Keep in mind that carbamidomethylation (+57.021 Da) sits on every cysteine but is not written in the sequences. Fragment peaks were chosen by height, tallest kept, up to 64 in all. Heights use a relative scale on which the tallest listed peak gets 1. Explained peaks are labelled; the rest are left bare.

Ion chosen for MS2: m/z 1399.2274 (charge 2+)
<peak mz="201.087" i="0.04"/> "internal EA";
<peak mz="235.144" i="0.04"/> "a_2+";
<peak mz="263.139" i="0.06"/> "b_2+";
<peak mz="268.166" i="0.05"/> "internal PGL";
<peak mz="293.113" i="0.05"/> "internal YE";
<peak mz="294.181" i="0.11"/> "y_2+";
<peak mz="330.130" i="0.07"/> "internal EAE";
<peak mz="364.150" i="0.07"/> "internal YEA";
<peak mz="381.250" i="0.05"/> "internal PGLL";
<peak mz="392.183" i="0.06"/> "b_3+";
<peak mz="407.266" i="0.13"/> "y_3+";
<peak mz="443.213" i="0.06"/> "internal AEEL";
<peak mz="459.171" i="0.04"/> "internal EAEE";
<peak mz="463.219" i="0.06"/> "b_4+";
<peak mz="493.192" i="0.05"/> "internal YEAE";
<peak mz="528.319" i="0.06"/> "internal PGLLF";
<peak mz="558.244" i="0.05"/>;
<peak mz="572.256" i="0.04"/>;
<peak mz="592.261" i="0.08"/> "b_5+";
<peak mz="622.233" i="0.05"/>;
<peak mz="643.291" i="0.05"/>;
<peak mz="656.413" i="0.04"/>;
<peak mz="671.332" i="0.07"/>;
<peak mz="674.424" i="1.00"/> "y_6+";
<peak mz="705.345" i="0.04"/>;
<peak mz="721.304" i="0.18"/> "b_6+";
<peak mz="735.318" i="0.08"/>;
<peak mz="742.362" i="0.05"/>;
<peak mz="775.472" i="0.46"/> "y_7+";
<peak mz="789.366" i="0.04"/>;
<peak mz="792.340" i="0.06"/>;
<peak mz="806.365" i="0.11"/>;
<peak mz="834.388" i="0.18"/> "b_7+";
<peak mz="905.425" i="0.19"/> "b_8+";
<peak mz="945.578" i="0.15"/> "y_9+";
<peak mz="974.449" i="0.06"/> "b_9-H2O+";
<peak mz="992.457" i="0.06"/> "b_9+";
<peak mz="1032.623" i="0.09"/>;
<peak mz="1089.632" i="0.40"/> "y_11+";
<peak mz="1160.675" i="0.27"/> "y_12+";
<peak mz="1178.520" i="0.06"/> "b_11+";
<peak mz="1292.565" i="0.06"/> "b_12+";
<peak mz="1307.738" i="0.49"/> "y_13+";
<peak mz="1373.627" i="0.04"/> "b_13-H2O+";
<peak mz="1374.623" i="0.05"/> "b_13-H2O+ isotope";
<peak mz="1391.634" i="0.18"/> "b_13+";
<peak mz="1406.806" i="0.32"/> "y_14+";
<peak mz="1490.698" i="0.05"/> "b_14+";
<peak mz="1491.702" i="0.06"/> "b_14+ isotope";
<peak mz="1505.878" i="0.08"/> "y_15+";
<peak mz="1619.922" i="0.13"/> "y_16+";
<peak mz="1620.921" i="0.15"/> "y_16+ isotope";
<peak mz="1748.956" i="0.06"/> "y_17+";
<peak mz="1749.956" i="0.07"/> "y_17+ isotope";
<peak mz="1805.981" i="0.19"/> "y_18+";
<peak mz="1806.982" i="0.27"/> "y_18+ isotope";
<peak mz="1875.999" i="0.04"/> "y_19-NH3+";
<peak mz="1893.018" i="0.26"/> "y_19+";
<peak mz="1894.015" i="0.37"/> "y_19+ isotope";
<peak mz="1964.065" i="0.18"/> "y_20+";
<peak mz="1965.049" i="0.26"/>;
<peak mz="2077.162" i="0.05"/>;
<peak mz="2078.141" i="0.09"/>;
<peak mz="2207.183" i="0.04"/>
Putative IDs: {"VYEAEELASGENVVFAGSGITPGLLFK": "confident, 99%"}
Formula: C128H197N29O41 | Precursor error: +6.5 ppm | Bonds covered: 20 of 26 | Measured neutral mass: 2796.440 Da | Residues whose order the peaks leave open: V1-Y2, G17-S18, G19-I20, P22-L24, F26-K27

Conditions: Cleavage enzyme: trypsin. Which instrument and fragmentation? Q Exactive and HCD.